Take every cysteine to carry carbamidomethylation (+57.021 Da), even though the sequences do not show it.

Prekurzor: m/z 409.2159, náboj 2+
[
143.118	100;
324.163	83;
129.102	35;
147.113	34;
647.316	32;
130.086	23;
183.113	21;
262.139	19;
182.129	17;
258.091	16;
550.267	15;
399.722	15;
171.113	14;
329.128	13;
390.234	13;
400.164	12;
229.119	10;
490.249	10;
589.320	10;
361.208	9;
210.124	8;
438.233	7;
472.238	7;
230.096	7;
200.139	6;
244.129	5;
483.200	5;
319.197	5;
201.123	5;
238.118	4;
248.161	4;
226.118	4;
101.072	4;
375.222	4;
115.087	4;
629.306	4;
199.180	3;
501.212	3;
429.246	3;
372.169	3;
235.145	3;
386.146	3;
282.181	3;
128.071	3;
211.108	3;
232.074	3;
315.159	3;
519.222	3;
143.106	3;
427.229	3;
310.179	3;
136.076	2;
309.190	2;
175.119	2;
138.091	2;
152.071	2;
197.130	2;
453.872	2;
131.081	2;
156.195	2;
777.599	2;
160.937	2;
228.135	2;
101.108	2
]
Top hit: GIPCAATK 99%
Mods: only the fixed ones
Molecular formula: C34H60N10O11S
Monoisotopic mass: 816.4164 Da
Error: +1.1 ppm
Explained intensity: 66%
Bond coverage: 6 of 7
Source protein: Complement component C6 (CO6, C0H9G0)
Position in protein: 500-507
Neutral mass: 816.417 Da
Fragment matches:
[
143.118	100 a2;
324.163	83 y6^2;
129.102	35 y1-H2O;
147.113	34 y1;
647.316	32 y6;
130.086	23 y1-NH3;
183.113	21 ?;
262.139	19 ?;
182.129	17 ?;
258.091	16 internal-PC;
550.267	15 y5;
399.722	15 ?;
171.113	14 b2;
329.128	13 internal-PCA;
390.234	13 y4;
400.164	12 internal-PCAA;
229.119	10 ?;
490.249	10 ?;
589.320	10 ?;
361.208	9 ?;
210.124	8 ?;
438.233	7 ?;
472.238	7 ?;
230.096	7 internal-PC-CO;
200.139	6 ?;
244.129	5 internal-AAT;
483.200	5 ?;
319.197	5 y3;
201.123	5 ?;
238.118	4 ?;
248.161	4 y2;
226.118	4 internal-AAT-H2O;
101.072	4 ?;
375.222	4 ?;
115.087	4 ?;
629.306	4 y6-H2O;
199.180	3 ?;
501.212	3 internal-PCAAT;
429.246	3 ?;
372.169	3 ?;
235.145	3 ?;
386.146	3 ?;
282.181	3 ?;
128.071	3 ?;
211.108	3 ?;
232.074	3 internal-CA;
315.159	3 y6-H2O^2;
519.222	3 ?;
143.106	3 ?;
427.229	3 ?;
310.179	3 ?;
136.076	2 ?;
309.190	2 ?;
175.119	2 ?;
138.091	2 ?;
152.071	2 ?;
197.130	2 ?;
453.872	2 ?;
131.081	2 ?;
156.195	2 ?;
777.599	2 ?;
160.937	2 ?;
228.135	2 ?;
101.108	2 K immonium
]

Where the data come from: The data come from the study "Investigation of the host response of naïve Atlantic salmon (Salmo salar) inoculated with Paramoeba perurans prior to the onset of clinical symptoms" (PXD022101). Sample species: Salmo salar. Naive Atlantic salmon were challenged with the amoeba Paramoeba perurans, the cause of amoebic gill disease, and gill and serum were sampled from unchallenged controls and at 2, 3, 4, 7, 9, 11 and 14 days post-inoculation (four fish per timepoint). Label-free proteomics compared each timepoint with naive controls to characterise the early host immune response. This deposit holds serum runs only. Sample details: material: blood serum. The proteins were cleaved with trypsin. Acquisition details: instrument Q Exactive, fragmentation HCD.